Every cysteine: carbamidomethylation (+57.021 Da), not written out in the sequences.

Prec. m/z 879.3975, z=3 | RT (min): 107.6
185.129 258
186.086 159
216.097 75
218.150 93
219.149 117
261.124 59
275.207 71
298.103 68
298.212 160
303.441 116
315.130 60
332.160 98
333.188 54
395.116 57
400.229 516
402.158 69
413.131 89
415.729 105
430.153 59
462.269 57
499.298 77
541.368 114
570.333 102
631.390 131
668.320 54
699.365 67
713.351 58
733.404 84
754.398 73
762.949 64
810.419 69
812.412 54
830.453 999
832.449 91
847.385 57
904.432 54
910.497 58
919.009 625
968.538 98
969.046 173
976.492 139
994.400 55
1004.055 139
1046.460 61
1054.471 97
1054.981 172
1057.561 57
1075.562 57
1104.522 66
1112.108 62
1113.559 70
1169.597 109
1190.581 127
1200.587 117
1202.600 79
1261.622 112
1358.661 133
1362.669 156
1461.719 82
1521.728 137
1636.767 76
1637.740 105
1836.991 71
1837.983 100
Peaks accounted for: 186.086: b2 | 275.207: y2 | 298.103: b3-17 | 315.130: b3 | 402.158: a4 | 413.131: b4-17 | 430.153: b4 | 631.390: y5 | 1054.471: y19^2+ | 1054.981: y19^2+ iso1 | 1113.559: y9 | 1200.587: y10 | 1358.661: y12 | 1521.728: y13 | 1636.767: y14
Candidates:
- ANEDVGGGNWDYGTSGYFDWGIKK | 90%
Mods: none
Molecular formula: C119H162N30O39
Monoisotopic mass: 2635.1615 Da
Precursor mass error: +3.5 ppm
Intensity explained: 19%
Protein: Lactococcin 972 family bacteriocin (BATR1942_20265, A0ABN3ZK52)
Residues: 50-73
Species: Bacillus atrophaeus
Observed mass: 2635.171 Da
Residues whose order the peaks leave open: A1-N2, G6-W10, G13-T14, G16-D19, W20-I22

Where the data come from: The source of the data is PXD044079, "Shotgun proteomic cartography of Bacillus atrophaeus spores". Material from Bacillus atrophaeus ATCC 9372 was analysed. Spore proteins briefly migrated on SDS-PAGE, excised as a single band, trypsin digested, and analysed by LC-MS/MS on a Q Exactive HF. The sample: strain: ATCC 9372; material: spores; extract: SDS-PAGE single band, trypsin digest. The peptides come from proteins digested with trypsin. Tandem mass spectra were obtained on Q Exactive HF.